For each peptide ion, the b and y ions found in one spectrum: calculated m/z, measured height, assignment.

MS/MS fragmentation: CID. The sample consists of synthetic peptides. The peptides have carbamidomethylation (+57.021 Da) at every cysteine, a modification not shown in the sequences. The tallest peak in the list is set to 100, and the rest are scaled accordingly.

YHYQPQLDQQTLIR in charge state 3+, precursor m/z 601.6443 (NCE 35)
175.1190/3.00 = y1
201.1472/1.00 = y3^2
288.2030/15.00 = y2
301.1295/4.00 = b2
315.7003/2.00 = y5^2
345.1557/7.00 = b5^2
379.7296/5.00 = y6^2
401.2871/12.00 = y3
409.1850/14.00 = b6^2
437.2431/11.00 = y7^2
464.1928/6.00 = b3
465.7271/47.00 = b7^2
493.7851/13.00 = y8^2
502.3347/35.01 = y4
523.2405/37.01 = b8^2
557.8144/6.00 = y9^2
587.2698/34.01 = b9^2
592.2514/100.00 = b4
606.3408/2.00 = y10^2
630.3933/24.00 = y5
651.2991/34.01 = b10^2
670.3701/2.00 = y11^2
689.3042/1.00 = b5
701.8229/18.01 = b11^2
751.9017/3.00 = y12^2
758.4519/43.99 = y6
814.9070/25.00 = b13^2
817.3628/17.00 = b6
820.4312/3.00 = y13^2
873.4789/29.00 = y7
930.4468/9.00 = b7
986.5629/17.00 = y8
1045.4738/10.00 = b8

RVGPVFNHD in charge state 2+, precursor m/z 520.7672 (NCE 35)
271.1037/20.51 = y2
385.1466/7.69 = y3
454.2485/79.49 = b8^2
509.3195/20.51 = b5
532.2150/5.13 = y4
656.3879/30.76 = b6
770.4308/100.00 = b7
785.3577/5.13 = y7
884.4261/2.56 = y8

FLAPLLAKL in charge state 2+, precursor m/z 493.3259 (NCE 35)
260.1969/14.00 = y2
261.1598/54.98 = b2
327.7311/4.00 = y6^2
331.2340/6.00 = y3
332.1969/29.00 = b3
427.7786/7.00 = b8^2
444.3181/2.00 = y4
542.3337/2.00 = b5
557.4021/1.00 = y5
654.4549/62.99 = y6
655.4178/24.00 = b6
725.4920/100.00 = y7
726.4549/52.00 = b7
838.5760/2.00 = y8
854.5499/4.00 = b8

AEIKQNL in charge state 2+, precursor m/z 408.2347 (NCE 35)
132.1019/6.00 = y1
201.0870/52.98 = b2
246.1448/3.00 = y2
308.1949/4.00 = y5^2
314.1711/15.00 = b3
342.6874/16.00 = b6^2
372.7162/4.00 = y6^2
374.2034/2.00 = y3
442.2660/1.00 = b4
502.2984/30.00 = y4
570.3246/6.00 = b5
615.3824/100.00 = y5
684.3675/23.00 = b6

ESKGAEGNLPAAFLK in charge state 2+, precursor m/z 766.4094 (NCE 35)
260.1969/12.50 = y2
407.2653/12.50 = y3
473.2354/12.50 = b5
478.3024/12.50 = y4
602.2780/25.00 = b6
646.3923/100.00 = y6
658.3721/81.25 = y13^2
659.2995/18.75 = b7
701.8881/68.75 = y14^2
759.4763/31.25 = y7
873.5193/12.50 = y8
886.4265/18.75 = b9
930.5407/75.00 = y9
1059.5834/43.75 = y10
1125.5535/12.50 = b12
1130.6205/18.75 = y11
1187.6418/56.25 = y12
1272.6219/12.50 = b13
1385.7059/12.50 = b14

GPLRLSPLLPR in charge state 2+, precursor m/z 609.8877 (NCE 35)
175.1190/8.00 = y1
268.1656/6.00 = b3
269.1790/1.00 = b5^2
272.1717/29.00 = y2
298.2000/2.00 = y5^2
312.6950/11.00 = b6^2
341.7159/2.00 = y6^2
361.2214/7.00 = b7^2
385.2558/8.00 = y3
417.7634/5.00 = b8^2
424.2667/27.00 = b4
474.3055/3.00 = b9^2
476.3085/14.00 = y8^2
498.3398/3.00 = y4
522.8318/2.00 = b10^2
532.8506/8.00 = y9^2
537.3508/8.00 = b5
581.3770/14.00 = y10^2
595.3926/83.98 = y5
624.3828/8.00 = b6
682.4246/66.02 = y6
721.4355/3.00 = b7
795.5087/83.01 = y7
834.5196/27.00 = b8
947.6036/100.00 = b9
951.6098/1.00 = y8
1044.6564/18.01 = b10

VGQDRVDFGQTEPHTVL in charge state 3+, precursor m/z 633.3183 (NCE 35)
231.1703/4.35 = y2
235.1421/4.35 = y4^2
283.6685/1.09 = y5^2
285.1557/2.17 = b3
328.1797/1.09 = b6^2
385.6932/11.96 = b7^2
398.7136/10.87 = y7^2
400.1827/4.35 = b4
459.2274/11.96 = b8^2
462.7429/7.61 = y8^2
469.2769/6.52 = y4
487.7382/16.30 = b9^2
491.2536/4.35 = y9^2
551.7675/60.86 = b10^2
556.2838/21.74 = b5
564.7878/13.04 = y10^2
566.3297/84.80 = y5
602.2913/45.66 = b11^2
622.3013/21.74 = y11^2
655.3522/8.69 = b6
666.8126/54.34 = b12^2
671.8355/7.61 = y12^2
695.3723/27.17 = y6
715.3389/4.35 = b13^2
749.8860/6.52 = y13^2
770.3792/29.34 = b7
783.8684/9.79 = b14^2
796.4199/65.20 = y7
807.3995/17.39 = y14^2
834.3923/23.91 = b15^2
871.4288/16.30 = y15^2
883.9265/100.00 = b16^2
899.9396/32.60 = y16^2
917.4476/18.47 = b8
924.4785/7.61 = y8
974.4690/14.13 = b9
981.5000/9.79 = y9
1102.5276/8.69 = b10
1128.5684/3.26 = y10

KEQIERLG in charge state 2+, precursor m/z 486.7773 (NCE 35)
189.1234/2.00 = y2
258.1448/9.00 = b2
345.2245/18.99 = y3
358.2085/1.00 = y6^2
386.2034/5.00 = b3
392.7192/20.00 = b6^2
449.2613/14.00 = b7^2
474.2671/29.00 = y4
499.2875/4.00 = b4
587.3511/42.99 = y5
628.3301/4.00 = b5
715.4097/83.98 = y6
784.4312/1.00 = b6
844.4523/100.00 = y7

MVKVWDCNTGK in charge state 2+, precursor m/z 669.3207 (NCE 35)
231.1162/2.00 = b2
305.1819/1.00 = y3
359.2112/11.00 = b3
419.2249/2.00 = y4
440.6845/10.00 = y7^2
458.2795/46.00 = b4
554.2662/77.98 = y9^2
579.2555/98.00 = y5
603.8004/6.00 = y10^2
644.3589/11.00 = b5
694.2825/21.00 = y6
759.3858/79.98 = b6
880.3618/100.00 = y7
919.4164/2.00 = b7
979.4302/60.01 = y8
1033.4594/2.00 = b8
1107.5251/13.00 = y9
1134.5071/3.00 = b9
1191.5286/2.00 = b10